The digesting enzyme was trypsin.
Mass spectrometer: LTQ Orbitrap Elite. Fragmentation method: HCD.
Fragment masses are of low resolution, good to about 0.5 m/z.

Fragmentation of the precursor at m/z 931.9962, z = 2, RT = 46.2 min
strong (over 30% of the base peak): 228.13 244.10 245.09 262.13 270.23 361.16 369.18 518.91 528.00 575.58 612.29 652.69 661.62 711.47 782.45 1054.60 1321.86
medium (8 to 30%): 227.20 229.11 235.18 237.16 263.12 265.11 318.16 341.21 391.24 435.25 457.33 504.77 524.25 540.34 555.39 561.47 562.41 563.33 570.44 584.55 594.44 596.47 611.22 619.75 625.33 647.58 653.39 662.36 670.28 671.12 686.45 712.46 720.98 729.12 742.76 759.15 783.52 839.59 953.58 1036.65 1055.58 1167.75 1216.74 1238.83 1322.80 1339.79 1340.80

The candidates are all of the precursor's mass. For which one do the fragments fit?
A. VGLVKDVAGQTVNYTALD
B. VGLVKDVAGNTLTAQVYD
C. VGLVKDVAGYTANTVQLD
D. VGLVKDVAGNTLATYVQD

Result: D, VGLVKDVAGNTLATYVQD.

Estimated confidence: near certain
Fragment assignments:
- 262.13: y2
- 528.00: b11 2+
- 244.10: y2-H2O
- 612.29: b6
- 361.16: y3
- 711.47: b7
- 369.18: b4
- 1054.60: b11
- 782.45: b8
- 270.23: b3
- 1321.86: b14-H2O
- 1167.75: b12
- 953.58: b10
- 1238.83: b13
- 783.52: b8 iso1
- 1036.65: b11-H2O
- 1339.79: b14
- 1055.58: b11 iso1
- 341.21: a4
- 524.25: y4
- 594.44: b6-H2O
- 625.33: y5
- 839.59: b9
- 712.46: b7 iso1